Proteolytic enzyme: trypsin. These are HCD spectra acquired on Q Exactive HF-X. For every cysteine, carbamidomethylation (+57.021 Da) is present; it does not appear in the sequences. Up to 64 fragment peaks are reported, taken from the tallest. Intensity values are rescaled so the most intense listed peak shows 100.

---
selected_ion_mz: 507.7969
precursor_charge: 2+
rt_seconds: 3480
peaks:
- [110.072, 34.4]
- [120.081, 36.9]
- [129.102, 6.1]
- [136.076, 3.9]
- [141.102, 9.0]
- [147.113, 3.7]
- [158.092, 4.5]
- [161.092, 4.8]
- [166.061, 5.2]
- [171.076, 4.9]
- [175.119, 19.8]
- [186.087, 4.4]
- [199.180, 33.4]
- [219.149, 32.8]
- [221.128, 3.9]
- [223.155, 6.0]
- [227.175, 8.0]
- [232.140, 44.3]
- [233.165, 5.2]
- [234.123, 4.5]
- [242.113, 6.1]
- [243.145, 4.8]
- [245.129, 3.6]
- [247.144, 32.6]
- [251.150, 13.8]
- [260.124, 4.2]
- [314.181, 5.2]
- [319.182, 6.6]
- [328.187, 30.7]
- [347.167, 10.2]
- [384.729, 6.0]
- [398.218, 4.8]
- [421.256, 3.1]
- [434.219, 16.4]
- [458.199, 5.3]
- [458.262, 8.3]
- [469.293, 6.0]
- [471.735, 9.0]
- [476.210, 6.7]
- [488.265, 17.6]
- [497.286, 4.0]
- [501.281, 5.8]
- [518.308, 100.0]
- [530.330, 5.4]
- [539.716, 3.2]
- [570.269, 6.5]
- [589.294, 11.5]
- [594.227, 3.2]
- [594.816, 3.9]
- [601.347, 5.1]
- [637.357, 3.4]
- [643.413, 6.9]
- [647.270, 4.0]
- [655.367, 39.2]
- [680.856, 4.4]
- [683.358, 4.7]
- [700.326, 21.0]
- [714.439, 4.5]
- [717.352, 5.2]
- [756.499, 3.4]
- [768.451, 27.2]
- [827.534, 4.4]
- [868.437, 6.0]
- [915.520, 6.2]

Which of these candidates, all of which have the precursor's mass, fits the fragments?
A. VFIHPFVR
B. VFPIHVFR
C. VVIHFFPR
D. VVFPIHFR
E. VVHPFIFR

Which one? A, VFIHPFVR.

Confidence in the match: secure
Annotation:
110.072  imm(H)
120.081  imm(F)
158.092  y1-NH3
175.119  y1
219.149  a2
223.155  internal IH-CO
245.129  internal PF
247.144  b2
251.150  internal IH
328.187  y5 2+
384.729  y6 2+
398.218  internal FIH
421.256  y3
458.262  y7 2+
469.293  a4
497.286  b4
501.281  y4-NH3
518.308  y4
655.367  y5
768.451  y6
915.520  y7